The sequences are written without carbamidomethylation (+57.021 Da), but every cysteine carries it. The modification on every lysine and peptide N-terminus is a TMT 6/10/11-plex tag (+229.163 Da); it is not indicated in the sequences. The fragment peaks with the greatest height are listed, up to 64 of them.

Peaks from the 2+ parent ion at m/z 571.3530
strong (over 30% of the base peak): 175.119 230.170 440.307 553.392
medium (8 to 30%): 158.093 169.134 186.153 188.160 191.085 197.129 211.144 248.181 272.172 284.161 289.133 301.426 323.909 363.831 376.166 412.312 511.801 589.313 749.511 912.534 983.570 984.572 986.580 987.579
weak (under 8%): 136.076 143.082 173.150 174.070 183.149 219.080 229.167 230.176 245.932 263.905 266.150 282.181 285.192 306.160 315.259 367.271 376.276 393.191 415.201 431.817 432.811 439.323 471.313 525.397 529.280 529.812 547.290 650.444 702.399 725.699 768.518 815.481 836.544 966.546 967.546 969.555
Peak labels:
158.093: y1-NH3
175.119: y1
230.170: intact tag
266.150: int PVS-H2O
284.161: int PVS
289.133: y2-NH3
306.160: y2
376.166: y3-NH3
393.191: y3
412.312: a2
415.201: int PVSM
440.307: b2
525.397: a3
553.392: b3
589.313: y5
650.444: b4
702.399: y6
749.511: b5
815.481: y7
836.544: b6
Candidates, best first: {"PLLPVSMR": "99%"}
PTMs: only the fixed ones; Calculated monoisotopic mass: 1140.6892 Da; Precursor mass error: +2.0 ppm; Backbone bonds with an ion: 7 of 7; Protein: Mitofusin-2 (Mfn2, Q80U63); Location: 503-510; Protein's organism: Mus musculus; Measured neutral mass: 1140.691 Da; Order not fixed by the main ion series: none

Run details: Material from Mus musculus was analysed. Sample conditions: run type: fraction series; material: hippocampus; time: 12 months of age; extract: RIPA-insoluble fraction (8 M urea, 2% SDS); tmt mix: wild type and N40K transgenic; fraction: 35. Enzyme used for proteolysis: trypsin. Instrument: Q Exactive HF; fragmentation: HCD.